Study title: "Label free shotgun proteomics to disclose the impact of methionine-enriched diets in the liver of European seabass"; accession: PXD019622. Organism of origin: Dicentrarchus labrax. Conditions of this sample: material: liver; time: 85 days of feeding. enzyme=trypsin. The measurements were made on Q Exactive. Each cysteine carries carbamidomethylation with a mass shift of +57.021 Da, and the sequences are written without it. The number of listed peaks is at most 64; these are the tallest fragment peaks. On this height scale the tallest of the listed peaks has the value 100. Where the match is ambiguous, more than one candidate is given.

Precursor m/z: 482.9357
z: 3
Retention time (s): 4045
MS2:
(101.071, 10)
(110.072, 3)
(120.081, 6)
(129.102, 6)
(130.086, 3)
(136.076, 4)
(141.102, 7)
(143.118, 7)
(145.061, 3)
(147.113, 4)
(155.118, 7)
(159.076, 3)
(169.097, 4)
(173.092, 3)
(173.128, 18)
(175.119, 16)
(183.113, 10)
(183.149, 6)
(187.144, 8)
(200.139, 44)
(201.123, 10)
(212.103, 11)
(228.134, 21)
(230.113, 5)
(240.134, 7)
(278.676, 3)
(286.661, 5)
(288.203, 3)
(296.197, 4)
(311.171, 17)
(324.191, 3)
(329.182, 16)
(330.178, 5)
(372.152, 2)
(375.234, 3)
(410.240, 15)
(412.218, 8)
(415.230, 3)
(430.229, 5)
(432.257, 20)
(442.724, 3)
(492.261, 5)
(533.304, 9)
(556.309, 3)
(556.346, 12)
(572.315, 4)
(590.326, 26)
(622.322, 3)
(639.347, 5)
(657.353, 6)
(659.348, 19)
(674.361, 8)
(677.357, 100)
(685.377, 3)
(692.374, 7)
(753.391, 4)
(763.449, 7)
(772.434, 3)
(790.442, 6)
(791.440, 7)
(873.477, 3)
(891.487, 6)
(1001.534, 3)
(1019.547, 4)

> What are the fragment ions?
101.071 (imm Q) | 145.061 (int. SG) | 159.076 (int. GT) | 173.128 (int. TV-28) | 175.119 (y1) | 183.113 (int. TV-18) | 200.139 (a2) | 201.123 (int. TV) | 212.103 (int. QT-18) | 228.134 (b2) | 230.113 (int. QT) | 286.661 (y6-18^2) | 288.203 (y2) | 311.171 (b3-18) | 329.182 (b3) | 330.178 (y7-18^2) | 375.234 (y3) | 410.240 (b4-18) | 415.230 (y4-17) | 430.229 (int. TVQT) | 432.257 (y4) | 533.304 (y5) | 556.309 (b5) | 572.315 (y6-18) | 590.326 (y6) | 639.347 (b6-18) | 657.353 (b6) | 659.348 (y7-18) | 677.357 (y7) | 772.434 (y8-18) | 790.442 (y8) | 873.477 (y9-18) | 891.487 (y9) | 1001.534 (y10-18) | 1019.547 (y10)

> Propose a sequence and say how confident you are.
{"NITVQTISGTGSLR": 0.99}